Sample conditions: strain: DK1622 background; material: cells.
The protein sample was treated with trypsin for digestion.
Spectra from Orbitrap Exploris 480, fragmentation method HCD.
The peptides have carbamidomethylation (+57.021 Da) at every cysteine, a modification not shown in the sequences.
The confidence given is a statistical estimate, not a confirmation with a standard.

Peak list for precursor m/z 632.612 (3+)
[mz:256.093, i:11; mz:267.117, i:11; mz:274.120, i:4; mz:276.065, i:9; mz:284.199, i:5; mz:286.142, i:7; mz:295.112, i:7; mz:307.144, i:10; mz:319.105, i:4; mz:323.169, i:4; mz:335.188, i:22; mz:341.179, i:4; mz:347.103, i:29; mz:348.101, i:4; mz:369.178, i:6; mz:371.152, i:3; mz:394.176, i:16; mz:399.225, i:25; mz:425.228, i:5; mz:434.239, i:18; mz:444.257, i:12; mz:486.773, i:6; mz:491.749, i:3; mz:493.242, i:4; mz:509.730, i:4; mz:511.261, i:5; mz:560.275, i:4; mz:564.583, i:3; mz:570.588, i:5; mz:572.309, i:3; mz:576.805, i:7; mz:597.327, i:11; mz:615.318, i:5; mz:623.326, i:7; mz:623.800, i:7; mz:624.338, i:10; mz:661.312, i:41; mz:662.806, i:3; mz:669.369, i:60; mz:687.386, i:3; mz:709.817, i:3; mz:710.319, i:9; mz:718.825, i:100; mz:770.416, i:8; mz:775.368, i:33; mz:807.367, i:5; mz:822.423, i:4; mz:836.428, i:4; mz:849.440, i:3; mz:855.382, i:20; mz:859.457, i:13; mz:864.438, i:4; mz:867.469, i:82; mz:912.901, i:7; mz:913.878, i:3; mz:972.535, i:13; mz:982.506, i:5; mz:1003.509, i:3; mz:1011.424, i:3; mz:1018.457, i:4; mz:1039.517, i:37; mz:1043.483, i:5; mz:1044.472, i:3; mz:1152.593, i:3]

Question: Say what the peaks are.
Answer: int(IN(+0.98)G) = 286.142; y2 = 307.144; a3 = 319.105; b3 = 347.103; y3 = 394.176; y4 = 493.242; y14(3+) = 570.588; y10-H2O(2+) = 623.800; y11(2+) = 661.312; y12-H2O(2+) = 709.817; y12(2+) = 718.825; y13(2+) = 775.368; y14(2+) = 855.382; y15(2+) = 912.901

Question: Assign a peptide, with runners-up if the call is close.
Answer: ADCIN(+0.98)GPRPCNFVSCK
Confidence: 0.99